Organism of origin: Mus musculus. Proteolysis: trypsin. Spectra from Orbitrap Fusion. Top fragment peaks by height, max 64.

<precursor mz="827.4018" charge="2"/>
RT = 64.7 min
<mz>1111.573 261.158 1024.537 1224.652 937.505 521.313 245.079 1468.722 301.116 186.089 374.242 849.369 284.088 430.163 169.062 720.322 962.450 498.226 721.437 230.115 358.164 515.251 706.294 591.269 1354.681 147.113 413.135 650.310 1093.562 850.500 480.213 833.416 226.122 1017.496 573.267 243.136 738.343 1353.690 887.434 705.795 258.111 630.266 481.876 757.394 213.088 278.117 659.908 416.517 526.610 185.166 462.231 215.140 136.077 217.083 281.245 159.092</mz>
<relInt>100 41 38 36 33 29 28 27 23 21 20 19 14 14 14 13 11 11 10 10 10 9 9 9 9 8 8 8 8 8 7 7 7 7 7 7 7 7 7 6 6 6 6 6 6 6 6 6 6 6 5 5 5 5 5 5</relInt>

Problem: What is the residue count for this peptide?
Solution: Peptide length = 15 residues.

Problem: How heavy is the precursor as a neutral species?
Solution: The neutral mass is 1652.789 Da, from (m/z − 1.00728) × 2.

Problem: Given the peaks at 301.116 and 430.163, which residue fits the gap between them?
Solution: gap=129.047; residue=glutamate (E); residue mass=129.043

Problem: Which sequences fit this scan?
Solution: GQDELSSSESLFINK
Reliability: confident
Other possibilities: nothing close

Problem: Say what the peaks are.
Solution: 147.113 (y1), 169.062 (b2-NH3), 186.089 (b2), 215.140 (int(EL-CO)), 217.083 (int(SE)), 243.136 (int(EL)), 245.079 (int(DE)), 261.158 (y2), 284.088 (b3-NH3), 301.116 (b3), 358.164 (int(DEL)), 374.242 (y3), 413.135 (b4-NH3), 430.163 (b4), 521.313 (y4), 721.437 (y6), 937.505 (y8), 1024.537 (y9), 1093.562 (y10-H2O), 1111.573 (y10), 1224.652 (y11), 1353.690 (y12), 1468.722 (y13)

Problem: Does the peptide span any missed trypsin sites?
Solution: No missed sites.

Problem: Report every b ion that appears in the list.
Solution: b2, b3 and b4.

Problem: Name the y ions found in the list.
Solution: y1, y2, y3, y4, y6, y8, y9, y10, y11, y12 and y13.